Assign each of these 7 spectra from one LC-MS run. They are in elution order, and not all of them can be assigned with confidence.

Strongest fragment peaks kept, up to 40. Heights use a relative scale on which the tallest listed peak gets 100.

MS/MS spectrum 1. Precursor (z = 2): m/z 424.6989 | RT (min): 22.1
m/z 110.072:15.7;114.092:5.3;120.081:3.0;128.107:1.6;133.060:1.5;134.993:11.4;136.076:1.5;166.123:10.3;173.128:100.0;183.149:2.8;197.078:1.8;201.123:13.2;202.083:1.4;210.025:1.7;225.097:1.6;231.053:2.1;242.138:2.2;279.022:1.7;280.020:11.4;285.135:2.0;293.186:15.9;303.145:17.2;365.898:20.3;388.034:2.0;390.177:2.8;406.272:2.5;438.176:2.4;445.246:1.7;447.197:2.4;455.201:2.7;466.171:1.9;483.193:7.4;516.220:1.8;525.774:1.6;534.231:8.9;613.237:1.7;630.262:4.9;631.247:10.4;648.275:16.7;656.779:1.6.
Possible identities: {"VTM[Oxidation]GDPGR": "60%"}
Peak annotations: 173.128 (a2) | 648.275 (y6) | 201.123 (b2) | 631.247 (y6-17) | 630.262 (y6-18)

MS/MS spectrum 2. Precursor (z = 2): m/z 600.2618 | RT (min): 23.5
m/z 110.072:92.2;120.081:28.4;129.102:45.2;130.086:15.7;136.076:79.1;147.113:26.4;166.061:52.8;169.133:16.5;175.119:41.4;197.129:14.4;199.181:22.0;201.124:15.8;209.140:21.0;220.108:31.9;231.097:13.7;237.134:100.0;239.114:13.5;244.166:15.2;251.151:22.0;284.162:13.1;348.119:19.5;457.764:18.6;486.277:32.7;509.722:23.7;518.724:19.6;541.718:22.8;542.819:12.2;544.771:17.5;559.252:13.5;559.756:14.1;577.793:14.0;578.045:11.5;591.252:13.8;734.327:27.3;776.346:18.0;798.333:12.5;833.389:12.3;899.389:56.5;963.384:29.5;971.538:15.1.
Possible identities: {"VHTDDFYM[Oxidation]R": "90%"}
Peak annotations: 237.134 (b2) | 110.072 (immonium H) | 136.076 (immonium Y) | 899.389 (y7-64) | 175.119 (y1) | 963.384 (y7) | 120.081 (immonium F) | 541.718 (y8-18^2+) | 209.140 (a2) | 591.252 (p-18^2+)

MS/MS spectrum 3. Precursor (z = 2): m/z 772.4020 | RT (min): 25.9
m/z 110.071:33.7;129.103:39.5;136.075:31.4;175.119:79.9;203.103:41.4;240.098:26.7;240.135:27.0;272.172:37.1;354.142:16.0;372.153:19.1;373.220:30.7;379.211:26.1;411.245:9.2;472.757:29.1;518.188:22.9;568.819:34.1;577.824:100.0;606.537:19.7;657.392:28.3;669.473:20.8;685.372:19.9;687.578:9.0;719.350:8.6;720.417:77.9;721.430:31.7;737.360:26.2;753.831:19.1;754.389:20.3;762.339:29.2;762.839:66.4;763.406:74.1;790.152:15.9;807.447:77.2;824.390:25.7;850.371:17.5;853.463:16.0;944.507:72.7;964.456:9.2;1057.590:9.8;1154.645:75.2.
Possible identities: {"SSGGTPLHSPLHTPR": "99%"}
Peak annotations: 577.824 (y10^2+) | 175.119 (y1) | 720.417 (y6) | 807.447 (y7) | 1154.645 (y10) | 944.507 (y8) | 272.172 (y2) | 568.819 (y10-18^2+) | 110.071 (immonium H) | 373.220 (y3) | 472.757 (y8^2+) | 737.360 (b8) | 824.390 (b9) | 685.372 (y13^2+) | 372.153 (b5-18) | 1057.590 (y9) | 719.350 (b8-18)

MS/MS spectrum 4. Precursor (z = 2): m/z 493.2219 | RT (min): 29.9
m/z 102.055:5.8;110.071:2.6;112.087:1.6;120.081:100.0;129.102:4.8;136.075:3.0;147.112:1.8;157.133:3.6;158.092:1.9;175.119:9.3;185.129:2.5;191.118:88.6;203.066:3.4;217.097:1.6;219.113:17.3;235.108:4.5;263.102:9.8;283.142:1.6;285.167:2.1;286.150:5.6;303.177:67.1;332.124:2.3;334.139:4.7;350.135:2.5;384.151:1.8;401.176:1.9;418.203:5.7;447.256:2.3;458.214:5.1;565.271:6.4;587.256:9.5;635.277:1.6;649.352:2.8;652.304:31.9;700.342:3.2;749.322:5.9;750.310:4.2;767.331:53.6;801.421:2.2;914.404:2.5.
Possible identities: {"AFDSFDQR": "99%"}
Peak annotations: 120.081 (immonium F) | 191.118 (a2) | 303.177 (y2) | 767.331 (y6) | 652.304 (y5) | 219.113 (b2) | 263.102 (int. FD) | 175.119 (y1) | 565.271 (y4) | 749.322 (y6-18) | 418.203 (y3) | 286.150 (y2-17) | 334.139 (b3) | 235.108 (int. SF) | 750.310 (y6-17) | 203.066 (int. DS) | 350.135 (int. FDS) | 914.404 (y7) | 332.124 (int. FDS-18) | 285.167 (y2-18) | 158.092 (y1-17) | 401.176 (y3-17) | 635.277 (y5-17) | 283.142 (y4^2+) | 112.087 (immonium R-17) | 217.097 (int. SF-18)

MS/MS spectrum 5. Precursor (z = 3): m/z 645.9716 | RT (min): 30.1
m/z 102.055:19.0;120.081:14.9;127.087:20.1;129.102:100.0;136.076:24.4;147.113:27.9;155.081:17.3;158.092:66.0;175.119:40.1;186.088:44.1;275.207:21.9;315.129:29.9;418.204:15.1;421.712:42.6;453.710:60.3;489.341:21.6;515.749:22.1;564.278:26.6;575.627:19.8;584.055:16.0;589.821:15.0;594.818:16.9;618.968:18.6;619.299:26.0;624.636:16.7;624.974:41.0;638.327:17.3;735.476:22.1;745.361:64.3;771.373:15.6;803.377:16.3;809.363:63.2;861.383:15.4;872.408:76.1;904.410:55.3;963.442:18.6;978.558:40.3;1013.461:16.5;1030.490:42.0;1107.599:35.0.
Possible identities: {"KSDRPPYEGPPM[Oxidation]FGGER": "90%"}
Peak annotations: 872.408 (b16-18^2+) | 158.092 (y1-17) | 745.361 (y7-64) | 809.363 (y7) | 453.710 (y8^2+) | 904.410 (y16^2+) | 421.712 (y8-64^2+) | 1030.490 (b9) | 175.119 (y1) | 564.278 (b10^2+) | 136.076 (immonium Y) | 515.749 (b9^2+) | 127.087 (int. GP-28) | 102.055 (immonium E) | 963.442 (y9) | 155.081 (int. GP) | 624.636 (p-64^3+) | 1013.461 (b9-17) | 803.377 (y14^2+) | 771.373 (y14-64^2+) | 418.204 (y4) | 120.081 (immonium F)

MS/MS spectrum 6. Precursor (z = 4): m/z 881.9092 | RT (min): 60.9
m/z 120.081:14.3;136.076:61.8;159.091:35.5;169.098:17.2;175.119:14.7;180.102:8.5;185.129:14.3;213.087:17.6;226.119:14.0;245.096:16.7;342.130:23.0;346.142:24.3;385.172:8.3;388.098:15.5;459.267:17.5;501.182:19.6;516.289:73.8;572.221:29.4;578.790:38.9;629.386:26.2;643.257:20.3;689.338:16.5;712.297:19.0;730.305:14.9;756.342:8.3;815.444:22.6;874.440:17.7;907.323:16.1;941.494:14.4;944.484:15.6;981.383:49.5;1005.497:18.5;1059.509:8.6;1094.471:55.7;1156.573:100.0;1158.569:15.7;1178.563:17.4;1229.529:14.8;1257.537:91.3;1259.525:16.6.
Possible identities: {"RSDSYQEDIYPM[Oxidation]TPGTEPALTPDEWLGGINR": "90%"}
Peak annotations: 1156.573 (y10) | 1257.537 (b10) | 516.289 (y5) | 136.076 (immonium Y) | 1094.471 (b9) | 981.383 (b8) | 578.790 (y10^2+) | 159.091 (immonium W) | 346.142 (int. PM[Oxidation]T) | 342.130 (int. PDE) | 815.444 (y7) | 213.087 (int. PD) | 459.267 (y4) | 169.098 (int. PA) | 245.096 (int. PM[Oxidation]) | 944.484 (y8) | 175.119 (y1) | 185.129 (int. AL) | 1059.509 (y9) | 385.172 (int. PGTE)

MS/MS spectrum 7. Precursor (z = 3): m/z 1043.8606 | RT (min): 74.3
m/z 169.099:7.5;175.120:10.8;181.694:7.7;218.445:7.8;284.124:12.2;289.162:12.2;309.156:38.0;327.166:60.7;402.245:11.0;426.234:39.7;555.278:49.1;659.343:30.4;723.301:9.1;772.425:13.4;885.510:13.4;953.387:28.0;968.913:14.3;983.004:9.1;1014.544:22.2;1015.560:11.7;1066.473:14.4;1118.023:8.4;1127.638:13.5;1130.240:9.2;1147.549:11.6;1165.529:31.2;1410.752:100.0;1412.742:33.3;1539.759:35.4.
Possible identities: {"VM[Oxidation]SEM[Oxidation]LTELVPTQVEPADLELLQELNR": "99%"}
Peak annotations: 1410.752 (y12) | 327.166 (int. PTQ) | 555.278 (int. PTQVE) | 426.234 (int. VPTQ) | 309.156 (int. PTQ-18) | 1165.529 (b10) | 659.343 (y5) | 953.387 (b8) | 1014.544 (y8) | 1066.473 (b9) | 1127.638 (y9) | 885.510 (y7) | 772.425 (y6) | 289.162 (y2) | 284.124 (int. PAD) | 1147.549 (b10-18) | 402.245 (y3) | 175.120 (y1) | 723.301 (b6) | 983.004 (y17^2+)

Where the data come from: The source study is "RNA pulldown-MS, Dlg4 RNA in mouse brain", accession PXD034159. The specimen is from Mus musculus. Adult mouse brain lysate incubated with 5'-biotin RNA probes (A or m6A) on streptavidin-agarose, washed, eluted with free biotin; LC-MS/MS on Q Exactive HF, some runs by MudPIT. Experimental condition: material: brain lysate; extract: RNA pulldown eluate (biotin elution). Cleaved with trypsin. The instrument used was Q Exactive HF.